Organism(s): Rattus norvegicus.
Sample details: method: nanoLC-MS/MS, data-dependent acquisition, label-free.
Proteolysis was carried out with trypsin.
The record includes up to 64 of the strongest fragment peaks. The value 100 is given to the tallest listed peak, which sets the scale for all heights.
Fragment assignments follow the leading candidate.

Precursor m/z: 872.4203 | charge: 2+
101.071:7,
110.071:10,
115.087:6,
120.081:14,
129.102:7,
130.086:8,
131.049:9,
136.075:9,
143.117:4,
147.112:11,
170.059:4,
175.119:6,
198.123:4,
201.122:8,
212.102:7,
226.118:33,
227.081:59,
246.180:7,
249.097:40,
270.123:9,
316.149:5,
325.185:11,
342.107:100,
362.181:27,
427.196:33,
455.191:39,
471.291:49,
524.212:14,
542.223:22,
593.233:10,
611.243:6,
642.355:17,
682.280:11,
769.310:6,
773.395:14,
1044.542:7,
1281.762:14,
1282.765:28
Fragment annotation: 342.107 b3, 471.291 y4, 455.191 b4, 226.118 internal PQ, 427.196 a4, 542.223 b5, 642.355 y6, 120.081 immonium F, 524.212 b5-H2O, 773.395 y7, 325.185 internal PQV, 682.280 b7-H2O, 147.112 y1, 130.086 y1-NH3, 201.122 internal LS, 246.180 y2, 1044.542 y10, 129.102 y1-H2O, 101.071 immonium Q, 212.102 internal NP, 611.243 b6-H2O, 769.310 b8-H2O, 198.123 internal PQ-CO
Peptide: FGDLSSASAIMGNPQVK plus a sodium ion in place of a proton (+21.982 Da), site not determined - strong, 90%
Protein match: Hemoglobin subunit beta-2 (P11517) | Organism: Rattus norvegicus | Precursor neutral mass: 1742.826 Da